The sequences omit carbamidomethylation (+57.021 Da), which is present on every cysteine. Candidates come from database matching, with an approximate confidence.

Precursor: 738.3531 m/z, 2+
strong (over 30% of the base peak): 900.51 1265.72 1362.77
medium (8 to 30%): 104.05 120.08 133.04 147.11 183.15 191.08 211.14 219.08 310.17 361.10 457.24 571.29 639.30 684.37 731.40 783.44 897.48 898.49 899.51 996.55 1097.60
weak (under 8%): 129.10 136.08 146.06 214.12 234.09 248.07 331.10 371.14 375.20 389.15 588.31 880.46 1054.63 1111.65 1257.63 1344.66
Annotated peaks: 104.05 immonium M | 120.08 immonium F | 129.10 y1-H2O | 133.04 immonium C(cam) | 136.08 immonium Y | 147.11 y1 | 191.08 a2 | 219.08 b2 | 310.17 y2 | 361.10 b3-H2O | 375.20 internal-LNF | 457.24 y3 | 571.29 y4 | 684.37 y5 | 783.44 y6 | 880.46 y7-NH3 | 897.48 y7 | 996.55 y8 | 1097.60 y9 | 1257.63 y10 | 1344.66 y11
Suggested sequence: MSCTVNVLNFYK
Posterior probability: 99%
Modified residues: only the fixed ones
Monoisotopic mass: 1474.6949 Da
Cleavages seen: 11 of 11
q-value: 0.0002
Residues the ladder does not order: none

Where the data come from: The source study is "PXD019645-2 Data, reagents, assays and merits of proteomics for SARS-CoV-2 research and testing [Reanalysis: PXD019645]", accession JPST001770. Digestion was done with trypsin. Data were collected on Orbitrap Fusion Lumos.